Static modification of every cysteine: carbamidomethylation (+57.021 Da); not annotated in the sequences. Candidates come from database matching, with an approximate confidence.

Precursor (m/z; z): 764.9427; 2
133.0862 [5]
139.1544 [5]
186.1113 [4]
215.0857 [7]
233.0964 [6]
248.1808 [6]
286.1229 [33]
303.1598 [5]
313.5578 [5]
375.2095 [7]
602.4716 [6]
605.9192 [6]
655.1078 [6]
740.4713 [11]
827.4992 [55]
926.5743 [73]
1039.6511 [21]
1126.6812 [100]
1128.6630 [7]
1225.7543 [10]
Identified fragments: 215.09: b2-H2O+, 233.10: b2+, 286.12: b3-H2O+, 740.47: y6+, 827.50: y7+, 926.57: y8+, 1039.65: y9+, 1126.68: y10+, 1225.75: y11+
Peptide matches:
#1 MTAVSIVSPLELIR, 99%
Mods: none; Chemical formula: C68H121N17O20S; Calculated monoisotopic mass: 1527.8695 Da; Backbone bonds with an ion: 7 of 13; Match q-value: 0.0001; Source protein: Solute carrier family 25 member 40-like isoform X1 (LOC113496961, A0A7E5VV01); Taxon: Trichoplusia ni; Neutral mass: 1527.871 Da; Stretches of unproven order: M1-T2, P9-R14

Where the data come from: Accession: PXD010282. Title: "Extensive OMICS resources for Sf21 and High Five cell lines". Species listed for the study: Spodoptera frugiperda and Trichoplusia ni. Experimental condition: strain: High Five; material: cells; extract: tryptic peptides, high pH reversed-phase prefractionated; method: MaxQuant Andromeda peak list, HCD FTMS. The protease used was trypsin. Fragment m/z values are singly charged equivalents where a charge could be assigned, and as recorded otherwise.